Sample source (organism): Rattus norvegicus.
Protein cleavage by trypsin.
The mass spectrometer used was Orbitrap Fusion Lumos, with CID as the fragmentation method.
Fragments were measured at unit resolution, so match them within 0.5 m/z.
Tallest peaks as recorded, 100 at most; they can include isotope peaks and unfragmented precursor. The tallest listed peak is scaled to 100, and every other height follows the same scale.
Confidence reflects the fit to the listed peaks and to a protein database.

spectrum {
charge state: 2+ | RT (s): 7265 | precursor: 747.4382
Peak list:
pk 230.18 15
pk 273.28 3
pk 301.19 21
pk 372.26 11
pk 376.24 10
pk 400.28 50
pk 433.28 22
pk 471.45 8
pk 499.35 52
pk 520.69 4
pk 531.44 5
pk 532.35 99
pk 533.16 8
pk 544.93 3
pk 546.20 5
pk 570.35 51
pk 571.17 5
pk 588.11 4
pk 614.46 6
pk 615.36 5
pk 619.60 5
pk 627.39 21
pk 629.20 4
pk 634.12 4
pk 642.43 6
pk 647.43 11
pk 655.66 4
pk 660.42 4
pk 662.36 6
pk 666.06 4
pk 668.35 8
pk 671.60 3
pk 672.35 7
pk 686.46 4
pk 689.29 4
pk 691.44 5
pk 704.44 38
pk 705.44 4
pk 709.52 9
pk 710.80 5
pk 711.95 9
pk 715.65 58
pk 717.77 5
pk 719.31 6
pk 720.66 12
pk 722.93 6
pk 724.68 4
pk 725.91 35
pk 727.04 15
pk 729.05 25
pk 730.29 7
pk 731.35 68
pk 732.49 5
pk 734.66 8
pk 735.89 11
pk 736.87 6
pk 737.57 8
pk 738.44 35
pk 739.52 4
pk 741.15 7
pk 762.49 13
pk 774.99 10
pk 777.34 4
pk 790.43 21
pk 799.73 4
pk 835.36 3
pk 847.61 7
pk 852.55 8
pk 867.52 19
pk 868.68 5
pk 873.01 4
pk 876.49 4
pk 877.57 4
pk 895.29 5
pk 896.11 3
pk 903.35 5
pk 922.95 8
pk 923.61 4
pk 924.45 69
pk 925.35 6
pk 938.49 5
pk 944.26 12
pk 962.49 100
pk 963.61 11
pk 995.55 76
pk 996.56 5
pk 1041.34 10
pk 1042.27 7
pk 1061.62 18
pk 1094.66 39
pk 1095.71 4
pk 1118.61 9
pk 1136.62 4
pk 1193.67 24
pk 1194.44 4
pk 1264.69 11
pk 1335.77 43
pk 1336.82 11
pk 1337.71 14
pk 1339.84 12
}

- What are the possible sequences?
  [TMT6plex]-AVVAGYGDVGK[TMT6plex] (99%)

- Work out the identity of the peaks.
  962.49 -> b8+ | 532.35 -> y3+ | 995.55 -> y8+ | 924.45 -> y7+ | 499.35 -> b3+ | 570.35 -> b4+ | 400.28 -> b2+ | 1094.66 -> y9+ | 704.44 -> y5+ | 738.44 -> precursor-H2O++ | 1193.67 -> y10+ | 433.28 -> y2+ | 627.39 -> b5+ | 301.19 -> b1+ | 790.43 -> b6+ | 867.52 -> y6+ | 1061.62 -> b9+ | 762.49 -> a6+ | 963.61 -> b8+ isotope | 372.26 -> a2+ | 647.43 -> y4+ | 376.24 -> y1+ | 1118.61 -> b10+ | 533.16 -> y3+ isotope | 471.45 -> a3+ | 847.61 -> b7+ | 925.35 -> y7+ isotope | 996.56 -> y8+ isotope | 571.17 -> b4+ isotope | 868.68 -> y6+ isotope | 705.44 -> y5+ isotope | 1095.71 -> y9+ isotope | 686.46 -> y5-H2O+ | 273.28 -> a1+

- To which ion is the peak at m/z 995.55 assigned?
  m/z 995.55 corresponds to y8+, i.e. the last 8 residues (AGYGDVGK), charge 1+.

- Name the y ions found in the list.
  y1, y2, y3, y4, y5, y6, y7, y8, y9 and y10.

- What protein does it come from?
  Adenosylhomocysteinase (Ahcy, P10760), residues 216 to 226.

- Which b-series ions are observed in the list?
  b1, b2, b3, b4, b5, b6, b7, b8, b9 and b10.